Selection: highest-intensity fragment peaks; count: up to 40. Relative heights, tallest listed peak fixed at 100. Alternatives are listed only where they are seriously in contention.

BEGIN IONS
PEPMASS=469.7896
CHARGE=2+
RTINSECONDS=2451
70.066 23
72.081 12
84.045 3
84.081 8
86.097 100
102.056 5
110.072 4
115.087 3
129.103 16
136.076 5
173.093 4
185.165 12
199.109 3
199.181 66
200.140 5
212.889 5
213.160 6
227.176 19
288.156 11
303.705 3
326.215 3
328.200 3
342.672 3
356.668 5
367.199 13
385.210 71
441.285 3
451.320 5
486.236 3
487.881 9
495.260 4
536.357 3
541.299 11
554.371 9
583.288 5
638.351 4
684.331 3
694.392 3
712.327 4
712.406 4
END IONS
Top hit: LLAKQPPTA
Est. probability: 0.90
Mods: none | Calculated mass: 937.5597 Da | Mass error: +5.3 ppm | Explained intensity: 74% | Cleavages seen: 3 of 8 | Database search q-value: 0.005 | Protein match: Cytoplasmic dynein 1 light intermediate chain 1 (DYNC1LI1, Q9Y6G9) | Taxon: Homo sapiens | Neutral mass: 937.565 Da
Interpreted peaks: 86.097 immonium L/I; 385.210 y4; 199.181 a2; 70.066 immonium P; 227.176 b2; 367.199 y4-H2O; 288.156 y3; 554.371 b5; 84.081 immonium K-NH3; 200.140 int AK; 712.406 y7; 495.260 y5-H2O; 173.093 y2-H2O; 84.045 immonium Q-NH3; 536.357 b5-H2O; 694.392 y7-H2O; 199.109 int PT; 326.215 b6 2+; 441.285 int LAKQ; 328.200 int AKQ

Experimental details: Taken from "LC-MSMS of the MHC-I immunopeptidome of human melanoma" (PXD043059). The sample was obtained from Homo sapiens. Conditions of this sample: extract: MHC class I immunoprecipitated peptides. The samples were not digested with a protease. The spectra were recorded on orbitrap.